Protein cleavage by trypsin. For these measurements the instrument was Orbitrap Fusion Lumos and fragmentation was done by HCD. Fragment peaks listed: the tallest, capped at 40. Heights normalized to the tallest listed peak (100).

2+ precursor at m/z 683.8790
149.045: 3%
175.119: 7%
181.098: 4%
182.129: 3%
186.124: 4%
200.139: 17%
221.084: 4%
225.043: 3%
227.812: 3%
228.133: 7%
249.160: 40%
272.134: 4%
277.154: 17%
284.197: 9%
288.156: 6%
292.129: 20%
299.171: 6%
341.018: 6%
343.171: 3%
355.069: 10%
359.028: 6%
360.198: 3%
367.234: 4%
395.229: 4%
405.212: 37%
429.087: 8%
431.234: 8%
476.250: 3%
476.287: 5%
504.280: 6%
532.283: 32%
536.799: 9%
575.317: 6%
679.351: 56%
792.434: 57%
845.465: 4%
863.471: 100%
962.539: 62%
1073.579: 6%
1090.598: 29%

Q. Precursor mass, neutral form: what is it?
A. 1365.743 Da, obtained as 2 × (m/z − 1.00728).

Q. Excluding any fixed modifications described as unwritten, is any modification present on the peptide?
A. Negative.

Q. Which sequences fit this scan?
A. LYQVALFTAANR
Probability: 0.99

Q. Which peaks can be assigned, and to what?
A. 175.119 [y1], 200.139 [internal QV-CO], 228.133 [internal QV], 249.160 [a2], 272.134 [y2-NH3], 277.154 [b2], 284.197 [internal VAL], 292.129 [internal YQ], 299.171 [internal QVA], 343.171 [y3-NH3], 360.198 [y3], 405.212 [b3], 431.234 [y4], 476.287 [a4], 504.280 [b4], 532.283 [y5], 536.799 [y10-H2O 2+], 575.317 [b5], 679.351 [y6], 792.434 [y7], 845.465 [y8-H2O], 863.471 [y8], 962.539 [y9], 1073.579 [y10-NH3], 1090.598 [y10]

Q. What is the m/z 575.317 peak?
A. m/z 575.317: b5, the first 5 residues (LYQVA), charge 1+.

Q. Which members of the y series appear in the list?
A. y1, y3, y4, y5, y6, y7, y8, y9 and y10.